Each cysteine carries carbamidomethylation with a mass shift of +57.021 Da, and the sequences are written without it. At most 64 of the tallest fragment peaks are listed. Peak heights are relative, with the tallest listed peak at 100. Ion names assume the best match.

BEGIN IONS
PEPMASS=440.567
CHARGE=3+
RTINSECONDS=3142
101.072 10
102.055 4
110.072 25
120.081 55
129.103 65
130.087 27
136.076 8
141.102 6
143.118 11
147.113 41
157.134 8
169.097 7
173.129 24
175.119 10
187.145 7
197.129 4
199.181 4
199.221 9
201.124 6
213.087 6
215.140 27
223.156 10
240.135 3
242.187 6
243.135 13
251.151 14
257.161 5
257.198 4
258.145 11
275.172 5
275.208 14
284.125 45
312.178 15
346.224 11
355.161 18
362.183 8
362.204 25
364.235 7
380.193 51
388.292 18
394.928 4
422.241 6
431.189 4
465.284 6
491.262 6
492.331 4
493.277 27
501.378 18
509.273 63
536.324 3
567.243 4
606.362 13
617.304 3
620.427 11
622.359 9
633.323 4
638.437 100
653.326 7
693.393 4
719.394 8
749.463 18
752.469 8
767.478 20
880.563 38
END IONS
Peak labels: 101.072 -> imm(Q), 102.055 -> a1, 120.081 -> imm(F), 129.103 -> y1-H2O, 130.087 -> y1-NH3, 147.113 -> y1, 213.087 -> b2-H2O, 257.161 -> y2-H2O, 258.145 -> y2-NH3, 275.172 -> y2, 284.125 -> internal PAD, 355.161 -> internal PADA, 362.204 -> y3, 491.262 -> y4-H2O, 509.273 -> y4, 622.359 -> y5, 693.393 -> y6
Best candidate: ETLPADAIFSQK (prob. 0.99)
Elemental formula: C59H94N14O20; Calculated mass: 1318.6769 Da; Share of listed intensity explained: 39%; Protein: Methionine--tRNA ligase (metG, A0A0B7GWC0); Location: 596-607; Order not fixed by the main ion series: E1-D6

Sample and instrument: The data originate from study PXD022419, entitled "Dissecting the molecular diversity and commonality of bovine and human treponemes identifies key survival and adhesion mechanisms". Experimental condition: organism: Treponema phagedenis; material: cell pellet. The digest was prepared with trypsin. The instrument was Q Exactive.